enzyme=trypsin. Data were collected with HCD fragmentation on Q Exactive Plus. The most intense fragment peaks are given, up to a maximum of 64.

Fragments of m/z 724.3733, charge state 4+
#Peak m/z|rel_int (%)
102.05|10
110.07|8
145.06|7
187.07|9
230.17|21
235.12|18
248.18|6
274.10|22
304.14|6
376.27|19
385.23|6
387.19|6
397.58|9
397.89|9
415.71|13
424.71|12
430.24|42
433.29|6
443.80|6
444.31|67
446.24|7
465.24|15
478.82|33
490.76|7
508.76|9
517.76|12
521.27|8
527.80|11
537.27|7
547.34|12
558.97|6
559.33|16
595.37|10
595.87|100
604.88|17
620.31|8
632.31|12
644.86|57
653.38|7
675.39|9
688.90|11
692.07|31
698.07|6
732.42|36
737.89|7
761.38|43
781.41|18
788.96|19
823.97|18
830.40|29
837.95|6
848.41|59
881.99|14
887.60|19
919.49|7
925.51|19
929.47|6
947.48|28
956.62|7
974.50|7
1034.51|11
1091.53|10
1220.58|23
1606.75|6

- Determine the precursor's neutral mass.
  It comes to 2893.464 Da, via (m/z − 1.00728) × 4.

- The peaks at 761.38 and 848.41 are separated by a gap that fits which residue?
  The difference is 87.03, which corresponds to serine (S), residue mass 87.03.

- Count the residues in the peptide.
  21 residues in total.

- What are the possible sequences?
  1. (tmt)-ESLSDSVSGELSADPHS(ph)PK(tmt)GK(tmt) [0.99]

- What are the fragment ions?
  y1 376.27, y2 433.29, y4 887.60, y4^2 444.31, y5^2 527.80, y6^3 397.89, y7^2 644.86, y7^3 430.24, y9^2 737.89, y10^2 781.41, y10^3 521.27, y11^2 837.95, y11^3 558.97, y14^2 974.50, b2 446.24, b3 559.33, b5 761.38, b6 848.41, b7 947.48, b8 1034.51, b9 1091.53, b10 1220.58, b14 1606.75, y5-H3PO4 956.62, y5-H3PO4^2 478.82, y6-H3PO4^2 547.34, y7-H3PO4^2 595.87, y8-H3PO4^2 653.38, y9-H3PO4^2 688.90, y10-H3PO4^2 732.42, y11-H3PO4^2 788.96, y13-H3PO4^2 881.99, y14-H3PO4^2 925.51, b6-H2O 830.40, b7-H2O 929.47, a7 919.49, int. SG 145.06, int. GE 187.07, int. PH 235.12, int. SGE 274.10, int. SGEL 387.19, imm. E 102.05, imm. H 110.07, intact tag 230.17

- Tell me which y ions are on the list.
  y1, y2, y4, y5, y6, y7, y9, y10, y11 and y14.

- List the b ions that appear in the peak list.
  b2, b3, b5, b6, b7, b8, b9, b10 and b14.